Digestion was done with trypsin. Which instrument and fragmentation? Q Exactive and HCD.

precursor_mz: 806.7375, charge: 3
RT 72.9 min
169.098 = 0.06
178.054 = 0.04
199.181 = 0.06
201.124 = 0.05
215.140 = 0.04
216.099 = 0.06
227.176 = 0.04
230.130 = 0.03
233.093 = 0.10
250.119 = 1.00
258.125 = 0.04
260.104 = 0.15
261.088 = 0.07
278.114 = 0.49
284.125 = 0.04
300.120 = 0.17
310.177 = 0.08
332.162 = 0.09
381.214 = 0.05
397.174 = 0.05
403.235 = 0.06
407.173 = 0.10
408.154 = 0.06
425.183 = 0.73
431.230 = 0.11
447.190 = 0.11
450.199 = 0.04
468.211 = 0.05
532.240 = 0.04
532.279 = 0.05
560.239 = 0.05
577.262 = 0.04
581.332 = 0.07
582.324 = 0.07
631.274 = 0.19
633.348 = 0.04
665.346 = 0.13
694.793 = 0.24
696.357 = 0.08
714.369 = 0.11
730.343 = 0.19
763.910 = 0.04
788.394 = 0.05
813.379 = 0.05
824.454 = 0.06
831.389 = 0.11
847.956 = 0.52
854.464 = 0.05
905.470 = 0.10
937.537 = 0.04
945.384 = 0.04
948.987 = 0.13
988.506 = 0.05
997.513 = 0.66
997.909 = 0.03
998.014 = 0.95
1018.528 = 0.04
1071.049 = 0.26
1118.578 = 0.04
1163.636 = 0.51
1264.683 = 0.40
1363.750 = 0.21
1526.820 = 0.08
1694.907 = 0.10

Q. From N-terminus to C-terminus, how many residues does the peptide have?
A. A total of 21 residues.

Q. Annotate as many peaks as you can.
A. {"310.177": "y2 +YK", "381.214": "y3 +A", "581.332": "y5 +SL", "696.357": "y6 +D", "824.454": "y7 +K", "937.537": "y8 +I", "1163.636": "y10 +PE", "582.324": "y10^2", "1264.683": "y11 +T", "1363.750": "y12 +V", "1526.820": "y13 +Y", "763.910": "y13^2", "1694.907": "y15 +PA", "847.956": "y15^2", "905.470": "y16^2 +D", "948.987": "y17^2 +S", "997.513": "y18^2 +P", "665.346": "y18^3", "1071.049": "y19^2 +F", "714.369": "y19^3", "278.114": "b2 +NY", "425.183": "b3 +F", "988.506": "y18-18^2", "260.104": "b2-18", "261.088": "b2-17", "407.173": "b3-18", "408.154": "b3-17", "250.119": "a2", "169.098": "internal PA", "201.124": "internal VT", "284.125": "internal DPA", "300.120": "internal PSD", "332.162": "internal FPS", "397.174": "internal PSDP", "431.230": "internal PAYV", "447.190": "internal FPSD", "468.211": "internal PSDPA", "532.279": "internal PAYVT", "631.274": "internal PSDPAY", "998.014": "y18^2 13C"}

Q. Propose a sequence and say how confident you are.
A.
#1 NYFPSDPAYVTPEIKDSLAYK - confident, 99%